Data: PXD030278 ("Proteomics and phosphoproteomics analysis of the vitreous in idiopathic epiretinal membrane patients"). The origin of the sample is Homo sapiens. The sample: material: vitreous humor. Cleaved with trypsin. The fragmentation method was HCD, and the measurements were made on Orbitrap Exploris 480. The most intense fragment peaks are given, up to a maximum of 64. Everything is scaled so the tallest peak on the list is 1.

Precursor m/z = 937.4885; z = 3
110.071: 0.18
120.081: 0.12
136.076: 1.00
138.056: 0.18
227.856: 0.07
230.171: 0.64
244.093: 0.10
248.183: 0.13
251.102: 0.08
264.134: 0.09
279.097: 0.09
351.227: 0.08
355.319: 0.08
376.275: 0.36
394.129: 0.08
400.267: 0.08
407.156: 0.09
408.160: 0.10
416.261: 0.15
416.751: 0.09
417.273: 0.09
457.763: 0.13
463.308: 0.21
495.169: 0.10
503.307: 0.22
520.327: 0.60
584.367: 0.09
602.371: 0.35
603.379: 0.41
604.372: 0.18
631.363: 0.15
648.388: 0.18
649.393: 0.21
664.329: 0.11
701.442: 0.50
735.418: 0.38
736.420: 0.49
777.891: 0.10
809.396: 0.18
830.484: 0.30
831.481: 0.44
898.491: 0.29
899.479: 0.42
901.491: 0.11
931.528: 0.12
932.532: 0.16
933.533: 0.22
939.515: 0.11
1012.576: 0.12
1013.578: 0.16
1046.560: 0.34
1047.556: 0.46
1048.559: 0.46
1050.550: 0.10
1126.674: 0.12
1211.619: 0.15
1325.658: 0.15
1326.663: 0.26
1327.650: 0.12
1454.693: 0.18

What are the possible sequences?
[TMT6plex]-SVSVVETDYDQYALLYSQGSK[TMT6plex] (99%)

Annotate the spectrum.
- 376.275: y1
- 463.308: y2
- 520.327: y3
- 648.388: y4
- 735.418: y5
- 898.491: y6
- 503.307: b3
- 602.371: b4
- 701.442: b5
- 830.484: b6
- 931.528: b7
- 1046.560: b8
- 631.363: y4-NH3
- 584.367: b4-H2O
- 407.156: YDQ internal
- 495.169: TDYD internal
- 136.076: immonium Y
- 230.171: intact tag